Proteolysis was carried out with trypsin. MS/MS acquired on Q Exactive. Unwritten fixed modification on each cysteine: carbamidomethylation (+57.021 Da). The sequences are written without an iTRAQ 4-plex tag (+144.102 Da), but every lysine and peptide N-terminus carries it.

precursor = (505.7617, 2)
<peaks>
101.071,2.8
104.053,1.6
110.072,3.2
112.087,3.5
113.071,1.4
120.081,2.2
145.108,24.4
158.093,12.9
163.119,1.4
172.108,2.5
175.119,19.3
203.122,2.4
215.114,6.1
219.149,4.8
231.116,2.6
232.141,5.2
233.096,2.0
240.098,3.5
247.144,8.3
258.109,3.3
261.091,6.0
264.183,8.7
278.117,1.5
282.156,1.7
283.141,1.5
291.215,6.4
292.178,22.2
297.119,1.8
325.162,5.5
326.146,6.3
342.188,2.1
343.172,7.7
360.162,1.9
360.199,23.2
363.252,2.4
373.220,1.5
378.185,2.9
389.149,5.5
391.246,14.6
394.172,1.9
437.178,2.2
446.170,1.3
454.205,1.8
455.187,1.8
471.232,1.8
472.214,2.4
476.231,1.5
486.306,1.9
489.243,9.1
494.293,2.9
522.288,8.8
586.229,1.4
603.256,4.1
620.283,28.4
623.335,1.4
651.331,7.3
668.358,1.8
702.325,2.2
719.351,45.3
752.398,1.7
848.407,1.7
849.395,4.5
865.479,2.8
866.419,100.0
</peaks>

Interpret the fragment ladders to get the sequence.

Given a precursor m/z of 505.7617 and a charge of 2+, the neutral mass equals 1009.509 Da.

The y ladder begins at 19.018 (water plus a proton) and is read from the C-terminus:
y1 175.119: +156.101 = R
y2 232.141: +57.022 = G
y3 360.199: +128.058 = Q
y4 489.243: +129.044 = E
y5 620.283: +131.040 = M
y6 719.351: +99.068 = V
MH+ - last y ion: 291.17 = F with the terminal +144.10

b ladder, read from the N-terminal end, beginning with a proton (1.007):
b1 292.178: +291.171 = F with the terminal +144.10
b2 391.246: +99.068 = V
b3 522.288: +131.042 = M
b4 651.331: +129.043 = E
Mass difference, last b ion to MH+ minus H2O: 341.17 = an unread stretch

The peptide matched here is FVMEQGR; its mass is calculated as 1009.514 Da.

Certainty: very strong
Explained peaks:
ion	m/z
imm Q	101.071
imm M	104.053
imm R-17	112.087
imm F	120.081
whole tag	145.108
y1-17	158.093
y1	175.119
internal VM-28	203.122
y2-17	215.114
internal VM	231.116
y2	232.141
internal ME-28	233.096
internal EQ-18	240.098
internal EQ	258.109
internal ME	261.091
a1	264.183
b1	292.178
y3-18	342.188
y3-17	343.172
internal VME	360.162
y3	360.199
a2	363.252
internal MEQ	389.149
b2	391.246
internal MEQG	446.170
y4-18	471.232
y4-17	472.214
y4	489.243
a3	494.293
b3	522.288
y5-17	603.256
y5	620.283
a4	623.335
b4	651.331
y6-17	702.325
y6	719.351